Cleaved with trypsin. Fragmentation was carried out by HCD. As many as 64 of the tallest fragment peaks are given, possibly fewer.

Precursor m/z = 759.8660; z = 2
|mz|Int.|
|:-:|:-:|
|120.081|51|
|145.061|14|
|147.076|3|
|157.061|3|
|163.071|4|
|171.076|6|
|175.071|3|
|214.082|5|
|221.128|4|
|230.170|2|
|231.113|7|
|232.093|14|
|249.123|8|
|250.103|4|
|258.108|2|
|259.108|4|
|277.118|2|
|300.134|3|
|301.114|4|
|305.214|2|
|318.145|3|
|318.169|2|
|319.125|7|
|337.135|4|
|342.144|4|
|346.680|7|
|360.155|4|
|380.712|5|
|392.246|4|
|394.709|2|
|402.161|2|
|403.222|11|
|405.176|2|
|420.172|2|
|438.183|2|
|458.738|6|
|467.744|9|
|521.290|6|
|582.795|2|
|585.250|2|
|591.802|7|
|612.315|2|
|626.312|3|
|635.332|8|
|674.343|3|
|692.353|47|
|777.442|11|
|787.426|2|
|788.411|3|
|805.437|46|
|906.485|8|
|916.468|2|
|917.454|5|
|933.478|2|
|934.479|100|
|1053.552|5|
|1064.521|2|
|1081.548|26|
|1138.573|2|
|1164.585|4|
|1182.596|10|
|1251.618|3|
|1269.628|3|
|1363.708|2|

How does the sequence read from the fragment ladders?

From precursor m/z 759.8660 and charge 2+, the neutral mass comes to 1517.717 Da.

From the C-terminus, the y series, with water plus one proton (19.018) as its origin:
y2 163.071: +144.053 = a gap that may be G + S (this step gives no order)
y3 250.103: +87.032 = S
y4 337.135: +87.032 = S
y5 438.183: +101.048 = T
y6 585.250: +147.067 = F
MH+ minus the last y ion: 933.47 = unidentified residues

b ions, from the N-terminus, starting at a proton (1.007):
b1 392.246: +391.239 = S with the terminal +304.21
b2 521.290: +129.044 = E
b3 635.332: +114.042 = N
b4 692.353: +57.021 = G
b5 805.437: +113.084 = L/I
b6 934.479: +129.042 = E
b7 1081.548: +147.069 = F
b8 1182.596: +101.048 = T
b9 1269.628: +87.032 = S
Mass difference, last b ion to MH+ minus H2O: 231.09 = a gap that may be A + C(+57.02) (this step gives no order)

So far the sequence reads [TMTpro]-SENGLEFTSS(144.053 Da), with masses in place of the unread parts. I and L are not distinguished.

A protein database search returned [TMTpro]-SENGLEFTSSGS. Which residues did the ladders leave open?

GS accounts for the 144.053 gap (calc. 144.053).
The whole peptide comes to 1517.717 Da, against 1517.717 measured.

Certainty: almost certain, 99%
Identified fragments: 120.081 is immonium F, 145.061 is y2-H2O, 147.076 is int SS-CO, 157.061 is int SS-H2O, 163.071 is y2, 175.071 is int SS, 221.128 is int FT-CO, 231.113 is int FT-H2O, 232.093 is y3-H2O, 249.123 is int FT, 250.103 is y3, 259.108 is int EF-H2O, 277.118 is int EF, 301.114 is int ENG, 305.214 is whole tag, 319.125 is y4-H2O, 337.135 is y4, 392.246 is b1, 420.172 is y5-H2O, 438.183 is y5, 521.290 is b2, 585.250 is y6, 635.332 is b3, 674.343 is b4-H2O, 692.353 is b4, 777.442 is a5, 787.426 is b5-H2O, 788.411 is b5-NH3, 805.437 is b5, 906.485 is a6, 916.468 is b6-H2O, 917.454 is b6-NH3, 934.479 is b6, 1053.552 is a7, 1064.521 is b7-NH3, 1081.548 is b7, 1164.585 is b8-H2O, 1182.596 is b8, 1251.618 is b9-H2O, 1269.628 is b9